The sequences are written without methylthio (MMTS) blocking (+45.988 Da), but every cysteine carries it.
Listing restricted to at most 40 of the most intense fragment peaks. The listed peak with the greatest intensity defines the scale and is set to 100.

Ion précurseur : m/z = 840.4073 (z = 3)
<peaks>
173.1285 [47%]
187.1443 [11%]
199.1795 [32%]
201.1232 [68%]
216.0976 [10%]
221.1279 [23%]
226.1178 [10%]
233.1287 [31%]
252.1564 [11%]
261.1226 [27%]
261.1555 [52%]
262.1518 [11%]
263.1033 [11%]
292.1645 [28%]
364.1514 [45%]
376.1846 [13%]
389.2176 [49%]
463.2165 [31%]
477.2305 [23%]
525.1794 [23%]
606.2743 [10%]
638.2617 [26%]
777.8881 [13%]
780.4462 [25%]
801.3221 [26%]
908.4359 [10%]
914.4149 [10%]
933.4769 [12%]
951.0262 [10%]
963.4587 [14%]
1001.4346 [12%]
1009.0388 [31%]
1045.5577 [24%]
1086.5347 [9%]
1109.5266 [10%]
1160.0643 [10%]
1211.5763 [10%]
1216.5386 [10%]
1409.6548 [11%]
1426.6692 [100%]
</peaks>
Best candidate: VTFDIEPYKPINTSLYLCDNK
ID confidence: 99%
PTMs: only the fixed ones | Formula: C114H175N25O35S2 | Intensity explained: 74% | Backbone bonds with an ion: 13 of 20 | From protein: Eukaryotic peptide chain release factor subunit 1 (SUP45, P12385) | Residues: 107-127 | Neutral mass: 2518.200 Da | Order not shown by the fragments: V1-T2, I5-Y8, P10-I11, N12-T13, N20-K21
Peak labels: a2 (173.13); b2 (201.12); internal NT (216.10); internal PY-CO (233.13); internal PY (261.12); y2 (261.16); internal FD (263.10); internal YK (292.16); internal TFD (364.15); y3 (376.18); internal PYK (389.22); b4 (463.22); internal TFDI (477.23); y4 (525.18); y5 (638.26); y13++ (777.89); y6 (801.32); y7 (914.41); y16-H2O++ (963.46); y8 (1001.43); y18++ (1086.53); y19++ (1160.06); y10 (1216.54); y12-NH3 (1409.65); y12 (1426.67)

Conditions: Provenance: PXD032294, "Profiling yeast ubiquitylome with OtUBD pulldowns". Species: Saccharomyces cerevisiae. Recorded for this sample: material: whole cell lysate, affinity pulldown eluate; medium: YPD; time: mid-exponential phase. Peptides were generated by digestion with trypsin. Measurements were performed with Q Exactive as the instrument.